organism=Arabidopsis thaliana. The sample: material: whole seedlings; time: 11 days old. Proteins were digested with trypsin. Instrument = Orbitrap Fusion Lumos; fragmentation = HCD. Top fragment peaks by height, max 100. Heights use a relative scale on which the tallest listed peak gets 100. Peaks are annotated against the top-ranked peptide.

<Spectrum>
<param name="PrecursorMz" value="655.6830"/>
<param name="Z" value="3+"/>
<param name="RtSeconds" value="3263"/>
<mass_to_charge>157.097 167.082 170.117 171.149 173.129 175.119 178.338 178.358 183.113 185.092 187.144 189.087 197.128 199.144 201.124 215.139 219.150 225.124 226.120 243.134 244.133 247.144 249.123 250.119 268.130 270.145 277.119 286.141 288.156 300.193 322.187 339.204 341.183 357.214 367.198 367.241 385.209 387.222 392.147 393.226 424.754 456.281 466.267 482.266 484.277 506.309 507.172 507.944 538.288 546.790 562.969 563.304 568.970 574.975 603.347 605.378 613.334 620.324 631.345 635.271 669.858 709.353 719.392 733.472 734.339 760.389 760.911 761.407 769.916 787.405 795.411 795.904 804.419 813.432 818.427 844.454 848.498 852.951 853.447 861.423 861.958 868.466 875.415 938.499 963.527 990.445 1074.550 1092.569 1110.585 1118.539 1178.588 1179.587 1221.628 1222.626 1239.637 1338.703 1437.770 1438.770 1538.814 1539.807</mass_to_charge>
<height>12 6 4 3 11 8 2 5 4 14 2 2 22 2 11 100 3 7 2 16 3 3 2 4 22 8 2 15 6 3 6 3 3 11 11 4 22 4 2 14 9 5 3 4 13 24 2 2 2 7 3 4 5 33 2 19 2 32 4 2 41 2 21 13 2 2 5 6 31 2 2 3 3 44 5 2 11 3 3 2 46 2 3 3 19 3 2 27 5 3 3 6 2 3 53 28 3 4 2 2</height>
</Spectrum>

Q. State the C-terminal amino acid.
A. R (arginine).

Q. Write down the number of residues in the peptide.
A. 17 residues in total.

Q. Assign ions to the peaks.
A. y1 +R = 175.119, y2 +F = 322.187, y3 +A = 393.226, y4 +L = 506.309, y5 +V = 605.378, y6 +K = 733.472, y6(2+) = 367.241, y7 +D = 848.498, y7(2+) = 424.754, y8 +D = 963.527, y8(2+) = 482.266, y9 +E = 1092.569, y9(2+) = 546.790, y10 +F = 1239.637, y10(2+) = 620.324, y11 +V = 1338.703, y11(2+) = 669.858, y12 +V = 1437.770, y12(2+) = 719.392, y13 +T = 1538.814, y13(2+) = 769.916, y14(2+) +S = 813.432, y15(2+) +P = 861.958, y15(3+) = 574.975, b2 +EI = 243.134, y9-H2O = 1074.550, y10-H2O = 1221.628, y13-H2O(2+) = 760.911, y13-NH3(2+) = 761.407, y14-H2O(2+) = 804.419, y15-H2O(2+) = 852.951, y15-NH3(2+) = 853.447, b2-H2O = 225.124, a2 = 215.139, int PS-CO = 157.097, int PS-H2O = 167.082, int VV-CO = 171.149, int TV-CO = 173.129, int TV-H2O = 183.113, int PS = 185.092, int ST = 189.087, int VV = 199.144, int TV = 201.124, int VF-CO = 219.150, int VF = 247.144, int FE-CO = 249.123, int PST-H2O = 268.130, int STV-H2O = 270.145, int FE = 277.119, int PST = 286.141, int STV = 288.156, int TVV = 300.193, int PSTV = 385.209, int STVV = 387.222, int FED = 392.147, int DKVL = 456.281, int PSTVV = 484.277, int FEDD = 507.172, int PSTVVF = 631.345, y10-H2O isotope = 1222.626, y12 isotope = 1438.770, y13 isotope = 1539.807

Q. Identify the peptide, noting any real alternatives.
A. EIPSTVVFEDDKVLAFR (99%)